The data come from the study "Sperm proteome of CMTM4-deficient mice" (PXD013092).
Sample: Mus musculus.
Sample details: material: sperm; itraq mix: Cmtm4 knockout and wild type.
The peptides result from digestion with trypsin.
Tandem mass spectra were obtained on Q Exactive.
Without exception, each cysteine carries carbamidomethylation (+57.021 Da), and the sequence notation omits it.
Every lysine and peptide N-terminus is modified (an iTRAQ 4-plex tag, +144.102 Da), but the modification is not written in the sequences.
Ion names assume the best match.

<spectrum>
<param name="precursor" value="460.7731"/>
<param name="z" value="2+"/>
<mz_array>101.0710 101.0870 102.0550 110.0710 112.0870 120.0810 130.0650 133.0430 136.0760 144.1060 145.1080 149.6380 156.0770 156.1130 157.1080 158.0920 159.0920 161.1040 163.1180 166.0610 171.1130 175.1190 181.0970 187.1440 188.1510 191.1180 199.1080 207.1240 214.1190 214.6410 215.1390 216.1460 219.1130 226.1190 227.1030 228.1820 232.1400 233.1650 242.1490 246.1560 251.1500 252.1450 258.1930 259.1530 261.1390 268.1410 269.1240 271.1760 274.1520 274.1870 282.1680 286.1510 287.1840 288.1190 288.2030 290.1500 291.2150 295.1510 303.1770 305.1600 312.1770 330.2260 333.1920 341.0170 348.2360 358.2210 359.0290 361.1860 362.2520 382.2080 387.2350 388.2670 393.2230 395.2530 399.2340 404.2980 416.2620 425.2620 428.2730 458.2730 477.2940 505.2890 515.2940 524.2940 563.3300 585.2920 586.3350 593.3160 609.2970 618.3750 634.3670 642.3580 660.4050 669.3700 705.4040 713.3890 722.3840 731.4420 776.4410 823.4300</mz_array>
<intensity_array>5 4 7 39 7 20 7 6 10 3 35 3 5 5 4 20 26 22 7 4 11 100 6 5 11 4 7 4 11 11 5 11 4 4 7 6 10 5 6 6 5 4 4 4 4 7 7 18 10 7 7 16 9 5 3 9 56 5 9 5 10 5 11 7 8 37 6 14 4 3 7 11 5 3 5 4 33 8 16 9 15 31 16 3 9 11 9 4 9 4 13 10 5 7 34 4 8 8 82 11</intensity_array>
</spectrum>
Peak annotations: 175.1190 -> y1, 303.1770 -> y2, 416.2620 -> y3, 563.3300 -> y4, 282.1680 -> y4^2, 634.3670 -> y5, 705.4040 -> y6, 216.1460 -> b1, 287.1840 -> b2, 358.2210 -> b3, 505.2890 -> b4, 618.3750 -> b5, 157.1080 -> y1-H2O, 158.0920 -> y1-NH3, 286.1510 -> y2-NH3, 399.2340 -> y3-NH3, 188.1510 -> a1, 330.2260 -> a3, 477.2940 -> a4, 290.1500 -> internal AAF, 101.0710 -> immonium Q, 112.0870 -> immonium R-NH3, 120.0810 -> immonium F, 145.1080 -> tag ion
First choice: AAAFIQR
Reliability: 0.99
Runners-up: none in contention
Mods: only the fixed ones | Elemental formula: C39[13C]3H69N12[15N]O10 | Calculated monoisotopic mass: 919.5361 Da | Intensity explained: 39% | Bond coverage: 6 of 6 | Species: Mus musculus | Measured neutral mass: 919.532 Da